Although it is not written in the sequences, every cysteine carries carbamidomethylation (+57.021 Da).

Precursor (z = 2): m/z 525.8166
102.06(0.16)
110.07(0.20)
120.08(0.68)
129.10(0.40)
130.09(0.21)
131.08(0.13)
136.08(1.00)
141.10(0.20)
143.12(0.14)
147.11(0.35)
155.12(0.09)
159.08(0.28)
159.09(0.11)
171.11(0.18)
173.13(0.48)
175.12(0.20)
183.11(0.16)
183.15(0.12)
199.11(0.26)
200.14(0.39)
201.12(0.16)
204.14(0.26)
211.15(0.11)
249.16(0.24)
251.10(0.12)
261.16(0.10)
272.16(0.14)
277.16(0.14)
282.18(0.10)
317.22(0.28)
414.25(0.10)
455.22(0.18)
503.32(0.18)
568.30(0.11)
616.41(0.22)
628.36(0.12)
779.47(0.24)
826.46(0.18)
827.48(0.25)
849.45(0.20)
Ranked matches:
#1 TGLYLSVLGK (99%)
Molecular formula: C49H83N11O14
Calculated mass: 1049.6121 Da
Precursor error: +6.2 ppm
Intensity explained: 40%
Bonds covered: 7 of 9
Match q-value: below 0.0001
Matched peaks: {"147.11": "y1", "204.14": "y2", "317.22": "y3", "503.32": "y5", "616.41": "y6", "779.47": "y7", "159.08": "b2", "272.16": "b3", "129.10": "y1-H2O", "130.09": "y1-NH3", "131.08": "a2", "136.08": "Y immonium"}

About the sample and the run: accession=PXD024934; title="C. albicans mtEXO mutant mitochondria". The sample was taken from Candida albicans. Conditions of this sample: material: isolated mitochondria; extract: FASP trypsin digest. Protease: trypsin. Mass spectrometer: LTQ Orbitrap Elite. Fragmentation method: HCD.